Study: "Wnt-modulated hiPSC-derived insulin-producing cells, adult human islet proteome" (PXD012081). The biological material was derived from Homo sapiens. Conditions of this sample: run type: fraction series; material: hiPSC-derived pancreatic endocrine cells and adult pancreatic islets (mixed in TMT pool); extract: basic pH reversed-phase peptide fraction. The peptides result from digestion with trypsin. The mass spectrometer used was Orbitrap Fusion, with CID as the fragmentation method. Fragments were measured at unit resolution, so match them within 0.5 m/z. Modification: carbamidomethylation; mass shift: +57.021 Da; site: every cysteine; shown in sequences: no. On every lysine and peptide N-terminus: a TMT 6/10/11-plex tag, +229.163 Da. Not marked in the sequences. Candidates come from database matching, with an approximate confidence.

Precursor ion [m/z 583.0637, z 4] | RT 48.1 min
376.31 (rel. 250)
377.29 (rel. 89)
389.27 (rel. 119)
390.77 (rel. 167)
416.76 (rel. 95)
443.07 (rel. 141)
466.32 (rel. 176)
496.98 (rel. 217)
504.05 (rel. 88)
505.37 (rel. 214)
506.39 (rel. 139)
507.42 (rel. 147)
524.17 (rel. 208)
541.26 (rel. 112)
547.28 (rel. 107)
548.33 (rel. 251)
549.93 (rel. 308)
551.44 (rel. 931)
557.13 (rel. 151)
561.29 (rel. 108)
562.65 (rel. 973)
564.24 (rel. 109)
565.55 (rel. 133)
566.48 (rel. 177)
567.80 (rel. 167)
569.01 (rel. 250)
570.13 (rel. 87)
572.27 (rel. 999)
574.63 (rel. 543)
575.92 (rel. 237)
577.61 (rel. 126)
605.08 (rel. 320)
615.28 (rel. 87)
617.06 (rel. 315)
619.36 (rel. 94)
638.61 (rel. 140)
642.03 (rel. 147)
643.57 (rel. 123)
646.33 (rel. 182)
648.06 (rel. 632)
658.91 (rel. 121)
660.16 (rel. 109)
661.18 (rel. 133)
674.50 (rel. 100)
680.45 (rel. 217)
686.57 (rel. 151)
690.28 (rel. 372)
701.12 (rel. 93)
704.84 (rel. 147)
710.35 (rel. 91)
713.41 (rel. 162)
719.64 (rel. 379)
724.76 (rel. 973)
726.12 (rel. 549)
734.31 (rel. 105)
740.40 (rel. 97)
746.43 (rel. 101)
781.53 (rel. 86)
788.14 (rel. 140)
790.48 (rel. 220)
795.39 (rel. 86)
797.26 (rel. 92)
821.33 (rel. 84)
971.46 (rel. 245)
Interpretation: RQLQEERPELSESELTR
ID confidence: 95%
Close rivals: none
Calculated mass: 2328.2236 Da | Precursor error: +0.9 ppm | Share of listed intensity explained: 11% | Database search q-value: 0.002 | Taxon: Homo sapiens | Precursor neutral mass: 2328.226 Da | Order taken from the database: R1-Q4, R7-L10, E12-E14, L15-R17
Labelled peaks:
376.31 (rel. 250) <n/a>
377.29 (rel. 89) <n/a>
389.27 (rel. 119) <y(3)>
390.77 (rel. 167) <n/a>
416.76 (rel. 95) <n/a>
443.07 (rel. 141) <n/a>
466.32 (rel. 176) <n/a>
496.98 (rel. 217) <n/a>
504.05 (rel. 88) <n/a>
505.37 (rel. 214) <n/a>
506.39 (rel. 139) <n/a>
507.42 (rel. 147) <b(6)^2>
524.17 (rel. 208) <n/a>
541.26 (rel. 112) <n/a>
547.28 (rel. 107) <n/a>
548.33 (rel. 251) <n/a>
549.93 (rel. 308) <n/a>
551.44 (rel. 931) <n/a>
557.13 (rel. 151) <n/a>
561.29 (rel. 108) <n/a>
562.65 (rel. 973) <n/a>
564.24 (rel. 109) <n/a>
565.55 (rel. 133) <n/a>
566.48 (rel. 177) <n/a>
567.80 (rel. 167) <n/a>
569.01 (rel. 250) <n/a>
570.13 (rel. 87) <n/a>
572.27 (rel. 999) <n/a>
574.63 (rel. 543) <n/a>
575.92 (rel. 237) <n/a>
577.61 (rel. 126) <n/a>
605.08 (rel. 320) <y(5) or b(13)^3>
615.28 (rel. 87) <n/a>
617.06 (rel. 315) <n/a>
619.36 (rel. 94) <n/a>
638.61 (rel. 140) <n/a>
642.03 (rel. 147) <n/a>
643.57 (rel. 123) <n/a>
646.33 (rel. 182) <n/a>
648.06 (rel. 632) <b(14)^3>
658.91 (rel. 121) <y(11)^2>
660.16 (rel. 109) <n/a>
661.18 (rel. 133) <n/a>
674.50 (rel. 100) <n/a>
680.45 (rel. 217) <n/a>
686.57 (rel. 151) <n/a>
690.28 (rel. 372) <n/a>
701.12 (rel. 93) <n/a>
704.84 (rel. 147) <n/a>
710.35 (rel. 91) <n/a>
713.41 (rel. 162) <n/a>
719.64 (rel. 379) <n/a>
724.76 (rel. 973) <n/a>
726.12 (rel. 549) <n/a>
734.31 (rel. 105) <y(6)>
740.40 (rel. 97) <n/a>
746.43 (rel. 101) <n/a>
781.53 (rel. 86) <n/a>
788.14 (rel. 140) <y(13)^2>
790.48 (rel. 220) <n/a>
795.39 (rel. 86) <n/a>
797.26 (rel. 92) <n/a>
821.33 (rel. 84) <y(7)>
971.46 (rel. 245) <n/a>